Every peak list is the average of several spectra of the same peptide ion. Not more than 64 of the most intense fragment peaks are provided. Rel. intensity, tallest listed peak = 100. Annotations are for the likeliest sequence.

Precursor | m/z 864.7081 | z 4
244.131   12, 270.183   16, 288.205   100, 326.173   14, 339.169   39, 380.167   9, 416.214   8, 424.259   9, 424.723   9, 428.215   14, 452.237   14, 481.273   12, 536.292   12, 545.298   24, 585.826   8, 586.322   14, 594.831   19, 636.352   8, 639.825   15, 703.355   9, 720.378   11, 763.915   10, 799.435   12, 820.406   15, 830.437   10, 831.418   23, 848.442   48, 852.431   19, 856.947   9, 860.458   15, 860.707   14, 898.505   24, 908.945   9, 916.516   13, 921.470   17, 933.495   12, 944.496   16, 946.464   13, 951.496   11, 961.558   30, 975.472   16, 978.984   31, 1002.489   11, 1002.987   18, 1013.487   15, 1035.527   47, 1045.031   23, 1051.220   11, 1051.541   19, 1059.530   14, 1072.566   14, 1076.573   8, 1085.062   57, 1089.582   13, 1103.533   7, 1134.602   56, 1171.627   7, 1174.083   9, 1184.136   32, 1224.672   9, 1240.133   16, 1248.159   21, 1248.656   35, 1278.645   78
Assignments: 288.205: y2 +IR; 763.915: y12++; 856.947: y14++ +AD; 921.470: y15++ +E; 978.984: y16++ +D; 1035.527: y17++ +L; 1085.062: y18++ +V; 1134.602: y19++ +V; 1184.136: y20++ +V; 380.167: b3 +QNH; 720.378: b6 +INL; 848.442: b8 +GA; 424.723: b8++; 481.273: b9++ +I; 1089.582: b10 +Q; 545.298: b10++; 594.831: b11++ +V; 703.355: b6-NH3; 830.437: b8-H2O; 831.418: b8-NH3; 416.214: b8-NH3++; 944.496: b9-NH3; 1072.566: b10-NH3; 536.292: b10-H2O++; 1171.627: b11-NH3; 585.826: b11-H2O++; 586.322: b11-NH3++; 799.435: b15-NH3++; 860.458: p-NH3++++; 244.131: int. KD; 860.707: p-NH3++++ isotope
Putative peptide: QNHINLGAIQVVVLDEADRMYDLGFIKDIR - 99%
Modifications: none; Elemental formula: C153H247N43O46S; Intensity explained: 54%; Bonds covered: 13 of 29; From protein: ATP-dependent RNA helicase RhlB (rhlB, P0A8J8); Order not shown by the fragments: Q1-H3, I4-L6, G7-A8, A17-D18, R19-D28, I29-R30

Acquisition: Biological source: Escherichia coli. The method of fragmentation was HCD.